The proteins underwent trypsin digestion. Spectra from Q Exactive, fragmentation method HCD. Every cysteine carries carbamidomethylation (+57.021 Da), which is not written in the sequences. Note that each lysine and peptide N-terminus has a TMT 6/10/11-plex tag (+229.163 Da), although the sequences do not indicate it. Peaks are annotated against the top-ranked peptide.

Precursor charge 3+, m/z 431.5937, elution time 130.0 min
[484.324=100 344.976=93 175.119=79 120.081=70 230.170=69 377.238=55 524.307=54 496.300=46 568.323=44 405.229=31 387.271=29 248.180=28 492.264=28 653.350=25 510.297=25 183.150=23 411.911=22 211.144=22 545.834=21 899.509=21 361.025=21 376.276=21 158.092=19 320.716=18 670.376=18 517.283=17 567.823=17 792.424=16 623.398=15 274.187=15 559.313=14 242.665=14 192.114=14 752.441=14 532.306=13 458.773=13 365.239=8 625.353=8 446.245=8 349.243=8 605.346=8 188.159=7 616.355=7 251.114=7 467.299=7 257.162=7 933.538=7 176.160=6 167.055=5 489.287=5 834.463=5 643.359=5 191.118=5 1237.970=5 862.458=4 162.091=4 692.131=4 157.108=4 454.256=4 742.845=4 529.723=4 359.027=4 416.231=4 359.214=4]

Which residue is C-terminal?
R (arginine).

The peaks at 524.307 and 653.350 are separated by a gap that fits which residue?
The observed gap, 129.043, agrees with the residue mass of glutamate (E), 129.043.

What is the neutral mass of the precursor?
1291.759 Da [(m/z − 1.00728) × 3].

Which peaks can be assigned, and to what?
y1 +R at 175.119, y2 +V at 274.187, y3 +L at 387.271, y4 +P at 484.324, y4++ at 242.665, y5++ +R at 320.716, y7++ +FE at 458.773, b1 +F at 377.238, b2 +F at 524.307, b3 +E at 653.350, b4++ +R at 405.229, b6++ +PL at 510.297, y1-H2O at 157.108, y1-NH3 at 158.092, y2-NH3 at 257.162, y4-NH3 at 467.299, y5-NH3 at 623.398, y6-NH3 at 752.441, y7-NH3 at 899.509, b4-NH3 at 792.424, a1 at 349.243, a3 at 625.353, PL-CO internal at 183.150, PL internal at 211.144, imm. F at 120.081, intact tag at 230.170

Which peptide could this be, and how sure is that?
FFERPLVR, 0.99

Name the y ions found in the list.
y1, y2, y3, y4, y5 and y7.

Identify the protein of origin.
Aldo-keto reductase family 1 member B10 (AKR1B10, O60218), residues 83 to 90 (other genes whose proteins hold it: 1).

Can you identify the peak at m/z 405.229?
m/z 405.229 = b4++; the first 4 residues (FFER), charge 2+.

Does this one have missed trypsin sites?
Missed sites: 0.